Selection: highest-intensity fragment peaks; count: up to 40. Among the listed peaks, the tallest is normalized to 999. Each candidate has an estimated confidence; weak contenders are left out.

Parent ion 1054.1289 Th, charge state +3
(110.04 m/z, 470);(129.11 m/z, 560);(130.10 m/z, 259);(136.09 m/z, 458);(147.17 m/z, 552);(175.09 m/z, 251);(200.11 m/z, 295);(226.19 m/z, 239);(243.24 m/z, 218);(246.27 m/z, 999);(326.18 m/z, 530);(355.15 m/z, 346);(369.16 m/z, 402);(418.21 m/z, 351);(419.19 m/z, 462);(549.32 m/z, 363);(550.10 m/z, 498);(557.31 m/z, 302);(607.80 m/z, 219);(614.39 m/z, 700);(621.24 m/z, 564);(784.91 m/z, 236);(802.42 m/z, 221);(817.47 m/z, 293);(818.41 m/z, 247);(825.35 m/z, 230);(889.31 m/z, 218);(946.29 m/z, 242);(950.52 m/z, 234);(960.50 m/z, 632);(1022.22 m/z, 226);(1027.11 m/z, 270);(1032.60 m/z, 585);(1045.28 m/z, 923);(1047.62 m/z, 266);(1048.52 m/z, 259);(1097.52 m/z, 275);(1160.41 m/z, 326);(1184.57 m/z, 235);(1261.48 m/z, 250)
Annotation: 147.17 is y1; 246.27 is y2; 418.21 is y4; 614.39 is y6; 802.42 is y8; 960.50 is y10; 1097.52 is y11; 549.32 is y11^2; 1184.57 is y12; 950.52 is y18^2; 419.19 is b3; 550.10 is b4; 621.24 is b5; 889.31 is b7; 946.29 is b8; 1045.28 is b9; 1160.41 is b10; 1261.48 is b11; 1032.60 is b18^2; 129.11 is y1-H2O; 784.91 is b14-H2O^2; 110.04 is imm. H; 136.09 is imm. Y
Peptide call: C[+39.9949]M[+15.9949]QMAMHGVDTPIDYLNSHGTSTPVGDVK, moderate

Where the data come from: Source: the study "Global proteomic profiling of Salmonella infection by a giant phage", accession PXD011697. The sample derives from Salmonella phage SPN3US. Recorded for this sample: material: cells; medium: M9CA medium with glucose. Enzyme: trypsin. Instrument = Orbitrap Fusion Lumos. Fragment masses are of low resolution, good to about 0.5 m/z.